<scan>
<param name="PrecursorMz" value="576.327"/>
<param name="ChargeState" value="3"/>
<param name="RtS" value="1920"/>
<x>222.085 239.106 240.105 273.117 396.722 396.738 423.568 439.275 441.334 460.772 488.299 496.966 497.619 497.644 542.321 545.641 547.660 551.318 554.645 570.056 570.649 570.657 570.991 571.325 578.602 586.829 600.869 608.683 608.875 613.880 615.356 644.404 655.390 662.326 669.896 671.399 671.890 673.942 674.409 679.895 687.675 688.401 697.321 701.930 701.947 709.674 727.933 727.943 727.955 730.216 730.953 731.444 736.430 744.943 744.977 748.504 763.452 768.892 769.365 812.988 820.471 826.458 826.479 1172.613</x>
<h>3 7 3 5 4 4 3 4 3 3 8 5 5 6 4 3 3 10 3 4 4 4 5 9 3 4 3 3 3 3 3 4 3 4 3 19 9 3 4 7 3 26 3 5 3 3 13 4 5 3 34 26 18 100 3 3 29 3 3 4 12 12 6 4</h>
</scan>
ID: SNAILRHLGRSLGLYG
Match confidence: confident
Mods: none
Elemental formula: C76H127N25O21
Matched intensity: 54%
Neutral mass: 1725.959 Da
Order not shown by the fragments: L5-R6, L8-G13
Fragment matches:
  239.106 y_2+
  273.117 b_3+
  396.722 b_7++
  551.318 b_10-NH3++
  570.657 precursor-NH3+++
  570.991 precursor-NH3+++ isotope
  571.325 precursor-NH3+++ 2nd isotope
  655.390 b_6+
  671.399 y_12++
  679.895 b_13-NH3++
  688.401 b_13++
  727.933 y_13++
  736.430 b_14-NH3++
  744.943 b_14++
  763.452 y_14++
  820.471 y_15++
  826.479 b_15++

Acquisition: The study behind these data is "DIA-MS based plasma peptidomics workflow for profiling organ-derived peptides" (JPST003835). The origin of the sample is Mus musculus. The sample: material: liver; extract: endogenous peptide extract. The peptides were measured without protease digestion. Note that the instrument was timsTOF HT.